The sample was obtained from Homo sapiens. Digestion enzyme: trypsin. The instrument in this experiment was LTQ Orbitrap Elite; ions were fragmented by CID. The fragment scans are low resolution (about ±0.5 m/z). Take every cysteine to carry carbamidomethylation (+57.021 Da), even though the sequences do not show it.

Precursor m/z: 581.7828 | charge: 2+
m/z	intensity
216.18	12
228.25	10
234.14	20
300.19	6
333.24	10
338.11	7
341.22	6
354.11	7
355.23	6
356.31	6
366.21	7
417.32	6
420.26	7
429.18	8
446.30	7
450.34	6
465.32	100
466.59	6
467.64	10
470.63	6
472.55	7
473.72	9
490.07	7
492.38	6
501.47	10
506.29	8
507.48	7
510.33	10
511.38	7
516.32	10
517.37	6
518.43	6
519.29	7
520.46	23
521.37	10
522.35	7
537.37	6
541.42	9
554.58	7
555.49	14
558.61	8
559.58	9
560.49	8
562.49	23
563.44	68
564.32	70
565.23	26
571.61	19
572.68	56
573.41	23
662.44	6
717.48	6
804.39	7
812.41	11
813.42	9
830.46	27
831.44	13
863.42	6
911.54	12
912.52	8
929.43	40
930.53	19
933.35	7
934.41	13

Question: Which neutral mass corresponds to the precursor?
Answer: 1161.551 Da, from (m/z − 1.00728) × 2.

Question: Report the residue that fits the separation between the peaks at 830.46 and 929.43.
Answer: Here the gap is 98.97, a match for valine (V) with its residue mass of 99.07.

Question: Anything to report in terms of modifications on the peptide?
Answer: No modifications to list.

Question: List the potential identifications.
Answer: EVASNSELVQS (confidence 99%)

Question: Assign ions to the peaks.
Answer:
y2-18: 216.18
y2: 234.14
b3: 300.19
y3: 333.24
y4-17: 429.18
y4: 446.30
prec-18^2: 572.68
y6: 662.44
b7: 717.48
b8-18: 812.41
b8: 830.46
b8 M+1: 831.44
y8: 863.42
b9-18: 911.54
b9-18 M+1: 912.52
b9: 929.43
b9 M+1: 930.53
y9: 934.41

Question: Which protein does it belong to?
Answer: Keratin, type I cytoskeletal 16 (KRT16, P08779), residues 318 to 328.

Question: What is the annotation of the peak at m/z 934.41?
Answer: m/z 934.41 = y9; the last 9 residues (ASNSELVQS), charge 1+.